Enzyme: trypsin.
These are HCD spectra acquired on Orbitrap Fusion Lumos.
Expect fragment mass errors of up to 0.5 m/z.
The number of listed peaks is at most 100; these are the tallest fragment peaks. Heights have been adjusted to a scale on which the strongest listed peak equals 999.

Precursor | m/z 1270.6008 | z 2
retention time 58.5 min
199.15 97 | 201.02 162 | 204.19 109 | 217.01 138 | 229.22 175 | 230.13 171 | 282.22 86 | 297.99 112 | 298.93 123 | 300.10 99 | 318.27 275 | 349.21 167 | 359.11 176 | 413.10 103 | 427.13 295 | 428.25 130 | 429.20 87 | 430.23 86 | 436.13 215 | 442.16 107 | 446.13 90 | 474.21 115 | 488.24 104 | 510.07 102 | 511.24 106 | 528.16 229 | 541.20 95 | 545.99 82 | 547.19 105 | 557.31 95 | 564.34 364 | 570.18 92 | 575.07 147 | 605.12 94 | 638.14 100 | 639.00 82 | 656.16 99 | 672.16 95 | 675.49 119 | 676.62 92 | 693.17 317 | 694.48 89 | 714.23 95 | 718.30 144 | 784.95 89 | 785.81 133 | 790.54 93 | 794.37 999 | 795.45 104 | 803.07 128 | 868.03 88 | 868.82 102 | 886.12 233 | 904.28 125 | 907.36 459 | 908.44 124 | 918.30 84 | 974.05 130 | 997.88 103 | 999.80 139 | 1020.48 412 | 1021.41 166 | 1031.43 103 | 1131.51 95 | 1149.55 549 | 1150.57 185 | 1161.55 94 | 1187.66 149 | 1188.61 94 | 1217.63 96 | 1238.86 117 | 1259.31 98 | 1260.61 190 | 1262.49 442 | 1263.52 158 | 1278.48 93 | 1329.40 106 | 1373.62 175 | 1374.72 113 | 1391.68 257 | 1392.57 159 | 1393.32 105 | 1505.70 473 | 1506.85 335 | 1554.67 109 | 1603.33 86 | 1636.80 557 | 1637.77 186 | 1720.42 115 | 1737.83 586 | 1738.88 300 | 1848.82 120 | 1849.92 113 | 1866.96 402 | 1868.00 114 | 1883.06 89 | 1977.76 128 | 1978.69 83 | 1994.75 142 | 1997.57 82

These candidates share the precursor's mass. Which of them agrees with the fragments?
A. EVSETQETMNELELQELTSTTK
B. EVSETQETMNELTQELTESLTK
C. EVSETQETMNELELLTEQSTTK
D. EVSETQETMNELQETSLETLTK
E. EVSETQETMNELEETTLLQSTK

Candidate C.

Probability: 0.99
Ions assigned: a2 at 201.02, b2 at 229.22, b3-H2O at 297.99, y3 at 349.21, b4-H2O at 427.13, y4 at 436.13, b5-H2O at 528.16, y5-NH3 at 547.19, y5 at 564.34, b6-H2O at 656.16, y6 at 693.17, y7 at 794.37, y7+i at 795.45, b7 at 803.07, b8 at 904.28, y8 at 907.36, y8+i at 908.44, y9 at 1020.48, y9+i at 1021.41, b10-H2O or y10-H2O at 1131.51, y10 or b10 at 1149.55, b11-H2O at 1260.61, y11 at 1262.49, y11+i at 1263.52, b11 at 1278.48, b12-H2O or y12-H2O at 1373.62, y12 or b12 at 1391.68, y13 at 1505.70, y13+i at 1506.85, y14 at 1636.80, y14+i at 1637.77, y15 at 1737.83, y15+i at 1738.88, y16-H2O at 1848.82, y16-H2O+i at 1849.92, y16 at 1866.96, y16+i at 1868.00, y17 at 1994.75